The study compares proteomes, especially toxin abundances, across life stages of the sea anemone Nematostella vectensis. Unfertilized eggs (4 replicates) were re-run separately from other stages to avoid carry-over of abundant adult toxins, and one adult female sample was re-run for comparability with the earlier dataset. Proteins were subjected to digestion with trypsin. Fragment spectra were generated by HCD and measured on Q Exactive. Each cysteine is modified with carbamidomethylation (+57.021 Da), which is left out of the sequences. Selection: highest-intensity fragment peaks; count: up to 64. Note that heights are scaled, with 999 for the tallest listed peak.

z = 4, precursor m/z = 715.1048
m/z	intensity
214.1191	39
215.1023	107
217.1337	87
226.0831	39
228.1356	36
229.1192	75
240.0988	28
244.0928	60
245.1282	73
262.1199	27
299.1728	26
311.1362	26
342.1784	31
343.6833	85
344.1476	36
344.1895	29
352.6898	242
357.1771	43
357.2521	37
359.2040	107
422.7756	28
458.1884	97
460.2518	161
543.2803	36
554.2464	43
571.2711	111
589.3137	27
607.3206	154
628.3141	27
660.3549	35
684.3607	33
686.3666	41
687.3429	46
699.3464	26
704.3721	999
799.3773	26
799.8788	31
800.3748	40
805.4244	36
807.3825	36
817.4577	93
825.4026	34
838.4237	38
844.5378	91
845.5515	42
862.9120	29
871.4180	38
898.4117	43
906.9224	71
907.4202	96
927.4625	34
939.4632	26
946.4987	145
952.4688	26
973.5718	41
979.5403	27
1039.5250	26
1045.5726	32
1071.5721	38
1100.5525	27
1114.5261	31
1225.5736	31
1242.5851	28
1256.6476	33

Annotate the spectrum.
359.20,y3+ +PSR
460.25,y4+ +T
607.32,y5+ +F
704.37,y6+ +P
352.69,y6++
817.46,y7+ +I
946.50,y8+ +E
1045.57,y9+ +V
215.10,b2+ +DV
344.15,b3+ +E
458.19,b4+ +N
571.27,b5+ +I
684.36,b6+ +L
799.38,b7+ +D
1242.59,b10+ +WEK
807.38,b13++ +NQE
871.42,b14++ +Q
906.92,b15++ +A
245.13,y2-NH3+
342.18,y3-NH3+
589.31,y5-H2O+
686.37,y6-H2O+
343.68,y6-H2O++
554.25,b5-NH3+
1225.57,b10-NH3+
898.41,b15-NH3++
543.28,a5+
226.08,internal EN-H2O
228.14,internal NI
229.12,internal VE
244.09,internal EN
299.17,internal QAV
357.18,internal ENI
907.42,b15++ isotope

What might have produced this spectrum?
DVENILDWEKNQEQAVEIPFTPSR
Confidence in the match: 0.99

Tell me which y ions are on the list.
y3, y4, y5, y6, y7, y8 and y9.

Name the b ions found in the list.
b2, b3, b4, b5, b6, b7, b10, b13, b14 and b15.

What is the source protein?
Cytoplasmic aconitate hydratase (NEMVEDRAFT_v1g93721, A7RU37), residues 32 to 55.

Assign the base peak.
At m/z 704.3721 the ion is y6+, which denotes the last 6 residues (PFTPSR), charge 1+.